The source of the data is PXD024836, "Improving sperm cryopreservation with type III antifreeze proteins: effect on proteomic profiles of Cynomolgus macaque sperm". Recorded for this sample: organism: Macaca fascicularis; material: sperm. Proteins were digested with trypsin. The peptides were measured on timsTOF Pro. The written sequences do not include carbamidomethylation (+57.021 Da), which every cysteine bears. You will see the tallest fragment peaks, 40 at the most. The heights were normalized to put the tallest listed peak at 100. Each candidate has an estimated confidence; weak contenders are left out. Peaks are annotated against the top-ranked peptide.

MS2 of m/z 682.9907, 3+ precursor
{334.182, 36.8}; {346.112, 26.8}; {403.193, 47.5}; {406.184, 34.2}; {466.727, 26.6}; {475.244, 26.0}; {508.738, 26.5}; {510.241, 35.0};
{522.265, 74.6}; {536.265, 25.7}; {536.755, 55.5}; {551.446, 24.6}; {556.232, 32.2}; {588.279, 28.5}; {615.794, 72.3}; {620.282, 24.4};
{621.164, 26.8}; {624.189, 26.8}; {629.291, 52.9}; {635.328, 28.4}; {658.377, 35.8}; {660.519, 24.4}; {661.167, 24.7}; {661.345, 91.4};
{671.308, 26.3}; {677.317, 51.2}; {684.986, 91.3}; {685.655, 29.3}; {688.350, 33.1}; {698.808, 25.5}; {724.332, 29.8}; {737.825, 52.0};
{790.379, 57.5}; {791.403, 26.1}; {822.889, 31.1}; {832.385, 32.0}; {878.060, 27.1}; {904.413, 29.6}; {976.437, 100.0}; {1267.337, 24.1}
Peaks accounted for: y5 at 475.244 | y7 at 661.345 | y8 at 790.379 | y10 at 976.437 | y16²⁺ at 822.889 | y17²⁺ at 904.413 | b3 at 403.193 | b6 at 724.332 | b7²⁺ at 406.184 | b9²⁺ at 536.265 | b11²⁺ at 629.291 | y11-NH3²⁺ at 536.755 | b11-H2O²⁺ at 620.282 | parent-NH3³⁺ at 677.317
Candidates: {"(pyro)-EKYPSHSFIGEESVAAGEK": 0.35}